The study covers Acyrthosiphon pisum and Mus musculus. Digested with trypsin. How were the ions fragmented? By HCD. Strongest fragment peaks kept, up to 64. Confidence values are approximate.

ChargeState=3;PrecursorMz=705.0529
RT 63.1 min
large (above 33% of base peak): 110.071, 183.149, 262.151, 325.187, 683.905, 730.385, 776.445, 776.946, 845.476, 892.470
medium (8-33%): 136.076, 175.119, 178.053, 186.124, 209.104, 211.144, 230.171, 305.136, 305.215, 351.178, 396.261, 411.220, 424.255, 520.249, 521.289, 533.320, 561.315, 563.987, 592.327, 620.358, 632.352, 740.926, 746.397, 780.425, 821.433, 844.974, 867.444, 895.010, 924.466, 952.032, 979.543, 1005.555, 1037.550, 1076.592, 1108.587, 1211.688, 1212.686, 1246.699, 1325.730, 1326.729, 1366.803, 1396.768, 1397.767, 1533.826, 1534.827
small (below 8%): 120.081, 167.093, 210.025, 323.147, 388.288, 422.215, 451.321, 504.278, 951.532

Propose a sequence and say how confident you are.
{"[TMTpro]-TN[Deamidated]VSGGAIALGHPLGGSGSR": "98%"}

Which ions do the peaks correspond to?
H immonium 110.071
y1 175.119
y2 262.151
tag ion 305.215
int(PLGG) 325.187
y6 520.249
b2 521.289
b3 620.358
y8 730.385
b5-18 746.397
b6 821.433
y9 867.444
b7 892.470
y10 924.466
b8 1005.555
y11 1037.550
b9 1076.592
y12 1108.587
b11 1246.699

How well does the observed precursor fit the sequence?
Calculated m/z 705.0489 implies an error of +5.7 ppm.